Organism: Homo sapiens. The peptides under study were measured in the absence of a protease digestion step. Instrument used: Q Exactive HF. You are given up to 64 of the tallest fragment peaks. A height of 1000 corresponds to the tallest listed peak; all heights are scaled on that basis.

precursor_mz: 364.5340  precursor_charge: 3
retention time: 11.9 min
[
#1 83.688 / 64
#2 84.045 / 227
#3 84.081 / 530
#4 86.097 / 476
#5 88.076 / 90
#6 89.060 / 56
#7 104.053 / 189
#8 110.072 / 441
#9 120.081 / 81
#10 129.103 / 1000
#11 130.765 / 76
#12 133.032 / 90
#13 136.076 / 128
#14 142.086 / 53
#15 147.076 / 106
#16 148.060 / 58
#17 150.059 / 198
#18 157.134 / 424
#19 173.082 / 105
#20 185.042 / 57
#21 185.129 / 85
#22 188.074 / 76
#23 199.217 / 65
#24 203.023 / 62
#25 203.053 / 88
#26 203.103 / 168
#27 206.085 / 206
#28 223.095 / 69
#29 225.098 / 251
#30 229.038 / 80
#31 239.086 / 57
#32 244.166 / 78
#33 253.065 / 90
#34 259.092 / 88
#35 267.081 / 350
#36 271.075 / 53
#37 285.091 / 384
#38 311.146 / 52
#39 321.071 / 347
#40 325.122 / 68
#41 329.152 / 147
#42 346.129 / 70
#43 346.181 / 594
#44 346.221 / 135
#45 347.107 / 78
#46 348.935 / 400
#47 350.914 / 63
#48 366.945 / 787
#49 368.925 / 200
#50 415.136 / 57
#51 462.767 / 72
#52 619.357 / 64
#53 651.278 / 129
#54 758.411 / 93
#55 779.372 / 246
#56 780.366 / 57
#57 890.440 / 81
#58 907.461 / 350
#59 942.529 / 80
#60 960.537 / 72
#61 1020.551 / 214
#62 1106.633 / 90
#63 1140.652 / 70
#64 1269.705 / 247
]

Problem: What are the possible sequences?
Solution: ALKKDRETM - secure

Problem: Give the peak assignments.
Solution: 84.081 imm. K-NH3; 86.097 imm. L/I; 157.134 a_2; 907.461 y_7; 779.372 y_6; 84.045 imm. E-H2O; 1020.551 y_8; 150.059 y_1; 104.053 imm. M; 651.278 y_5; 185.129 b_2; 890.440 y_7-NH3; 942.529 b_8; 462.767 b_8-H2O++